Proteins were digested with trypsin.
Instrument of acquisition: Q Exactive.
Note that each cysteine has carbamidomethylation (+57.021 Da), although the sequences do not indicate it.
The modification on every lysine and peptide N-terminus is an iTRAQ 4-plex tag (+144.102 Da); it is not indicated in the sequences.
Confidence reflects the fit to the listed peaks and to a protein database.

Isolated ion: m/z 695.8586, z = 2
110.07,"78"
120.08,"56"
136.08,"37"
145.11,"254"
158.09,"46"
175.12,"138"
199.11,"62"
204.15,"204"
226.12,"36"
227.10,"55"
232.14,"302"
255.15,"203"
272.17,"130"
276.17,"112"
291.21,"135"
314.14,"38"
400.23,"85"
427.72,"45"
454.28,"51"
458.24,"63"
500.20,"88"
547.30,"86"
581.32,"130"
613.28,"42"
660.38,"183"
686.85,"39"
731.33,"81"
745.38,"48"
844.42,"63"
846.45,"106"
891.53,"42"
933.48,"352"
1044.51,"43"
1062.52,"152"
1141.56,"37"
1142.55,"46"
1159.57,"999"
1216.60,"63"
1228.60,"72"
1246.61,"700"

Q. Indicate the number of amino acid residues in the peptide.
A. It has 12 residues.

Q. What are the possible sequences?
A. SPESGELFGAPR
Probability correct: 0.99
Runners-up: none in contention

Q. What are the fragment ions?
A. y11 (1159.57), y9 (933.48), b1 (232.14), tag ion (145.11), a1 (204.15), y2-NH3 (255.15), y6 (660.38), y10 (1062.52), y1 (175.12), y2 (272.17), y8 (846.45), int PESGE (500.20), y5 (547.30), y4 (400.23), b6 (731.33), b3 (458.24), b7 (844.42), b11 (1216.60), int PE-CO (199.11), imm F (120.08), int PE (227.10), y11-NH3 (1142.55), y1-NH3 (158.09), y10-H2O (1044.51), int PESGEL (613.28), prec-H2O++ (686.85), int PES (314.14), y11-H2O (1141.56), int GAP (226.12)

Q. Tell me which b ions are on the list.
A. b1, b3, b6, b7 and b11.

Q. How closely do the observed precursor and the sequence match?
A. The m/z calculates to 695.8578, so the error is +1.2 ppm.

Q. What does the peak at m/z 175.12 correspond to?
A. The ion y1 accounts for m/z 175.12: the last residue (R), charge 1+.